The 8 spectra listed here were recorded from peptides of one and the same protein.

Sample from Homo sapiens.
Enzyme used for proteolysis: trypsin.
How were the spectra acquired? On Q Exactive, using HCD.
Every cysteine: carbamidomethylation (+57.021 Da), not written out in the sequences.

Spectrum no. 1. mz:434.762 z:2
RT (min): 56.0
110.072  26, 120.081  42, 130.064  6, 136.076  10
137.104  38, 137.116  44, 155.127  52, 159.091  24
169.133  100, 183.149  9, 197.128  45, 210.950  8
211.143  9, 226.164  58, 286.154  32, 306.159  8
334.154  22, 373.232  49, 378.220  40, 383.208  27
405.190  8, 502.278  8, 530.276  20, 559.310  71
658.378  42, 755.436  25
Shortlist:
#1 LPVWFAK[Label:13C(6)15N(2)] (confidence 0.99)
Peak identities: y1 at 155.127, y2 at 226.164, y3 at 373.232, y4 at 559.310, y5 at 658.378, y6 at 755.436, y6^2 at 378.220, b2 at 211.143, y1-H2O at 137.116, a2 at 183.149, internal PV-CO at 169.133, internal PV at 197.128, internal VW at 286.154, internal WF-CO at 306.159, internal WF at 334.154, internal PVW at 383.208, internal WFA at 405.190, internal PVWF at 530.276, immonium F at 120.081, immonium W at 159.091

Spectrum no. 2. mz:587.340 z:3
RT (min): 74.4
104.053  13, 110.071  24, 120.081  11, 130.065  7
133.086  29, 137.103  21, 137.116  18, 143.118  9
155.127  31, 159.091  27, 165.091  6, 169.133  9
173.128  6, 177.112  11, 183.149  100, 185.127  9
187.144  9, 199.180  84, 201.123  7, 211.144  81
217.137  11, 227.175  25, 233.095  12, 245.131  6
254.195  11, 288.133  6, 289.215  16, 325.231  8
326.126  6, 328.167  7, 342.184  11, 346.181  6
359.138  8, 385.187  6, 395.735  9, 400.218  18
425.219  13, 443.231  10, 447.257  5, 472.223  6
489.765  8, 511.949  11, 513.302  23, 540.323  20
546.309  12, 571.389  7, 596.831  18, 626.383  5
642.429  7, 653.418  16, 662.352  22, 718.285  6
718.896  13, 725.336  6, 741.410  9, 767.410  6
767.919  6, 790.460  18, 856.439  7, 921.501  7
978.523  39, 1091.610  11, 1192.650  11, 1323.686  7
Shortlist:
#1 ILPLMTIGMHLSQAVK[Label:13C(6)15N(2)] (confidence 0.99)
Peak identities: y1 at 155.127, y2 at 254.195, y3 at 325.231, y5 at 540.323, y7 at 790.460, y7^2 at 395.735, y8 at 921.501, y9 at 978.523, y9^2 at 489.765, y10 at 1091.610, y10^2 at 546.309, y11 at 1192.650, y11^2 at 596.831, y12 at 1323.686, y12^2 at 662.352, y13^2 at 718.896, y14^3 at 511.949, b2 at 227.175, y1-H2O at 137.116, a2 at 199.180, internal LS-CO at 173.128, internal LP-CO at 183.149, internal LS at 201.123, internal LP at 211.144, internal LM-CO at 217.137, internal MT at 233.095, internal LM at 245.131, internal GMH at 326.126, internal LMT-H2O at 328.167, internal PLM at 342.184, internal LMT at 346.181, internal LSQA at 400.218, internal PLMT at 443.231, immonium M at 104.053, immonium H at 110.071

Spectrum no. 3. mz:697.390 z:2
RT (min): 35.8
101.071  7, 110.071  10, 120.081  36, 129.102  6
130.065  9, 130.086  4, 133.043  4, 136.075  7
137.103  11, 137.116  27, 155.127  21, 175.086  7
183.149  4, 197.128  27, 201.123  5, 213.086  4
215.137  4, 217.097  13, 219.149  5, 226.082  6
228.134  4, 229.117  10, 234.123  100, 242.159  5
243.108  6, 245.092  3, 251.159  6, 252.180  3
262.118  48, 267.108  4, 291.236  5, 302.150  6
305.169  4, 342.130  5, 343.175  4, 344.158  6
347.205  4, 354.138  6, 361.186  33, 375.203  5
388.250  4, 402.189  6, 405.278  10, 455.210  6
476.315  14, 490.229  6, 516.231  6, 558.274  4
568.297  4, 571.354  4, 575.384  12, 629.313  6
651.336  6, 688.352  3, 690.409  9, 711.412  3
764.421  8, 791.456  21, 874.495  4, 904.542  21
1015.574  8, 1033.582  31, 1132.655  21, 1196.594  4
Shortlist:
#1 NFVELTDVANK[Label:13C(6)15N(2)]K[Label:13C(6)15N(2)] (confidence 0.99)
Peak identities: y1 at 155.127, y2 at 291.236, y3 at 405.278, y4 at 476.315, y5 at 575.384, y6 at 690.409, y7 at 791.456, y8 at 904.542, y9 at 1033.582, y10 at 1132.655, b2 at 262.118, b3 at 361.186, b4 at 490.229, y1-H2O at 137.116, y3-NH3 at 388.250, y9-H2O at 1015.574, b2-NH3 at 245.092, b3-H2O at 343.175, b3-NH3 at 344.158, a2 at 234.123, internal LT-H2O at 197.128, internal VE-CO at 201.123, internal LT at 215.137, internal VE at 229.117, internal NK[Label:13C(6)15N(2)] at 251.159, immonium F at 120.081

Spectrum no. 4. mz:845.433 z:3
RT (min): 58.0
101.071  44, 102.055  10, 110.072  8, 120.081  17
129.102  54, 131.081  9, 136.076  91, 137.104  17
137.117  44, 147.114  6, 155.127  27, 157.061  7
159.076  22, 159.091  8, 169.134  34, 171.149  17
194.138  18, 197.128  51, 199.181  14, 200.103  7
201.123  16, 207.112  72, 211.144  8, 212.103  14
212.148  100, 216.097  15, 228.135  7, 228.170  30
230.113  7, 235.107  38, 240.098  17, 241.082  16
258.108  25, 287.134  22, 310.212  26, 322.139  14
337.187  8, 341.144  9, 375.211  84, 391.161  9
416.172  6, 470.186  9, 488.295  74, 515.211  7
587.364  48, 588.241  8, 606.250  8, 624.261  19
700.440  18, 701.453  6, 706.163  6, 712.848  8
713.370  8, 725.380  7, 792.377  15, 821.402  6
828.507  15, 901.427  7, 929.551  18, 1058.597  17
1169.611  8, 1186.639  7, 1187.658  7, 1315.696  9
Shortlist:
#1 AYSSSQPVISAQEQETQIVLYGK[Label:13C(6)15N(2)] (confidence 0.99)
Peak identities: y1 at 155.127, y2 at 212.148, y3 at 375.211, y4 at 488.295, y5 at 587.364, y6 at 700.440, y7 at 828.507, y8 at 929.551, y9 at 1058.597, y11 at 1315.696, b2 at 235.107, b3 at 322.139, b6 at 624.261, y1-H2O at 137.117, y2-H2O at 194.138, y12-H2O^2 at 713.370, b4-H2O at 391.161, b6-H2O at 606.250, a2 at 207.112, internal SA-CO at 131.081, internal SA at 159.076, internal PV-CO at 169.134, internal PV at 197.128, internal AQ at 200.103, internal IS at 201.123, internal TQ-H2O at 212.103, internal SQ at 216.097, internal TQ at 230.113, internal QE-H2O at 240.098, internal QE at 258.108, internal SAQ at 287.134, internal PVI at 310.212, internal QEQE at 515.211, immonium Q at 101.071, immonium E at 102.055, immonium Y at 136.076

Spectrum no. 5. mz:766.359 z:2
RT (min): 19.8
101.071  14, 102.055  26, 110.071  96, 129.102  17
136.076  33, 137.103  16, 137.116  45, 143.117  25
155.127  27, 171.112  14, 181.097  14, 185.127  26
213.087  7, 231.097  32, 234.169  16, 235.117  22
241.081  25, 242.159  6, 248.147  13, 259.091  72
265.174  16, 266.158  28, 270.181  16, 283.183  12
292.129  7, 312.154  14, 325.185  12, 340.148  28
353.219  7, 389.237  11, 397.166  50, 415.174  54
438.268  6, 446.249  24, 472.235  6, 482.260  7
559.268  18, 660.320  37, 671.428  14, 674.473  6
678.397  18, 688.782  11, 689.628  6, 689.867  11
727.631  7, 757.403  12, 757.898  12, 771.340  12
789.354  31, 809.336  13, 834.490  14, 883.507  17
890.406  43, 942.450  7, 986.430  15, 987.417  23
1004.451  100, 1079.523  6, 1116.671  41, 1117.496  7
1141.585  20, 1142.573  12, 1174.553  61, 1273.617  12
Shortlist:
#1 EEVGINTETSSAER[Label:13C(6)15N(4)] (confidence 0.99)
Peak identities: y1 at 185.127, y4 at 472.235, y5 at 559.268, y6 at 660.320, y7 at 789.354, y8 at 890.406, y9 at 1004.451, y11 at 1174.553, y12 at 1273.617, b2 at 259.091, b4 at 415.174, y7-H2O at 771.340, y9-H2O at 986.430, y9-NH3 at 987.417, b2-H2O at 241.081, b3-H2O at 340.148, b4-H2O at 397.166, a1 at 102.055, a2 at 231.097, internal GI-CO at 143.117, internal GI at 171.112, internal VGI at 270.181

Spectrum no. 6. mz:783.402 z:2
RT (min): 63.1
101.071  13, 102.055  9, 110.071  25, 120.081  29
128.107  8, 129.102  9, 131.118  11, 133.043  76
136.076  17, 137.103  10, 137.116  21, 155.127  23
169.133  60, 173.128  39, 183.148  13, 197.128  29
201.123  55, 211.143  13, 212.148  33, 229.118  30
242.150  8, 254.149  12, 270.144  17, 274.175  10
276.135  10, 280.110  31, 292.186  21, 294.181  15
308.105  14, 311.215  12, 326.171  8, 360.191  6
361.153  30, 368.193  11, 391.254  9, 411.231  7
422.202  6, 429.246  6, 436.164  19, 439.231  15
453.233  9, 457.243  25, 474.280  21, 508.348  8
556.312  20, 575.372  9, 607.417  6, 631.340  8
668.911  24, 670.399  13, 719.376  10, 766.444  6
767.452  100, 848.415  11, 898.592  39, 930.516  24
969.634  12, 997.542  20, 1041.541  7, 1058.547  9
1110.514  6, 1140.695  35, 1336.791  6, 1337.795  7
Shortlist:
#1 SLCFQYPPVYVGK[Label:13C(6)15N(2)] (confidence 0.99)
Peak identities: y1 at 155.127, y2 at 212.148, y3 at 311.215, y4 at 474.280, y6 at 670.399, y7 at 767.452, y8 at 930.516, b2 at 201.123, b3 at 361.153, y1-H2O at 137.116, y8-NH3^2 at 457.243, y9-NH3 at 1041.541, a2 at 173.128, internal PPV at 294.181, internal PVY at 360.191, internal CFQ at 436.164, internal PPVYV at 556.312, immonium Q at 101.071, immonium F at 120.081, immonium C(cam) at 133.043, immonium Y at 136.076

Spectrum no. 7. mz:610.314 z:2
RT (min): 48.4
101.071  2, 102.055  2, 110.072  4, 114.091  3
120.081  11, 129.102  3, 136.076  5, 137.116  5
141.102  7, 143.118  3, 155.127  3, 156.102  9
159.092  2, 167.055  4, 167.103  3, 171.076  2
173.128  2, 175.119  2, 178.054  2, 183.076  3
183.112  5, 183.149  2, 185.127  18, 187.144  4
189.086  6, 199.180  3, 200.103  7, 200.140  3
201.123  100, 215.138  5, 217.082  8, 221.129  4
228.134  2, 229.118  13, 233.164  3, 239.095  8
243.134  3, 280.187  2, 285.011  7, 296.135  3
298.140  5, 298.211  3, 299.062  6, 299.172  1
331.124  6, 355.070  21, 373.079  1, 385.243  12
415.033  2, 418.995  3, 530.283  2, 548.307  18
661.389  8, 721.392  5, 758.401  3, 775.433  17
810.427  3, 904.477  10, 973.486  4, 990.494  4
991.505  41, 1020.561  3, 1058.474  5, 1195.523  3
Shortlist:
#1 DISENLYSLR[Label:13C(6)15N(4)] (confidence 0.99)
Peak identities: y1 at 185.127, y2 at 298.211, y3 at 385.243, y4 at 548.307, y5 at 661.389, y6 at 775.433, y7 at 904.477, y8 at 991.505, b2 at 229.118, y6-NH3 at 758.401, b3-H2O at 298.140, a2 at 201.123, internal SE-CO at 189.086, internal NL-CO at 200.140, internal SE at 217.082, internal NL at 228.134, internal SEN at 331.124, immonium E at 102.055, immonium Y at 136.076

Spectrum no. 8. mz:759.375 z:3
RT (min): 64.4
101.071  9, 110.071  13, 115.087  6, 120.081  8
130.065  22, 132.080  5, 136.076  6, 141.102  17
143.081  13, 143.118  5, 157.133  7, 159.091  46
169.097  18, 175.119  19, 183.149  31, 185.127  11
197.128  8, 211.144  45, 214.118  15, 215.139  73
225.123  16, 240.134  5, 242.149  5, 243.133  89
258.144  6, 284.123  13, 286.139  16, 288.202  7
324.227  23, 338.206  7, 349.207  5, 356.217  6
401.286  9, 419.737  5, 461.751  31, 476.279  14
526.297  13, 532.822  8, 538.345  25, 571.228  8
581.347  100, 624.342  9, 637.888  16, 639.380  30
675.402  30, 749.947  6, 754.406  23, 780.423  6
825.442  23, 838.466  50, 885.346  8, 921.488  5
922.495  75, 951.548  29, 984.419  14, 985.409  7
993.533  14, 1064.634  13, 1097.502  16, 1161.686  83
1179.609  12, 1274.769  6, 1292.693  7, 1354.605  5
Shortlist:
#1 DGLQSSCHVLWAPADINLNR[Label:13C(6)15N(4)] (confidence 0.99)
Peak identities: y1 at 185.127, y4 at 526.297, y5 at 639.380, y6 at 754.406, y7 at 825.442, y8 at 922.495, y8^2 at 461.751, y9 at 993.533, y10 at 1179.609, y11 at 1292.693, b3 at 286.139, b8 at 885.346, b9 at 984.419, b10 at 1097.502, a3 at 258.144, internal APA at 240.134, internal PAD at 284.123, immonium Q at 101.071, immonium H at 110.071, immonium W at 159.091

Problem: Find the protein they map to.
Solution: Bifunctional 3'-5' exonuclease/ATP-dependent helicase WRN (WRN, Q14191).

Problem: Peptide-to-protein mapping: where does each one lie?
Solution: NFVELTDVANKK (157-168), DISENLYSLR (287-296), SLCFQYPPVYVGK (578-590), DGLQSSCHVLWAPADINLNR (858-877), AYSSSQPVISAQEQETQIVLYGK (1137-1159), ILPLMTIGMHLSQAVK (1281-1296), EEVGINTETSSAER (1390-1403), LPVWFAK (1407-1413).

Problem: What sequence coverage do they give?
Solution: They cover 8% of the protein, 115 of its 1432 residues.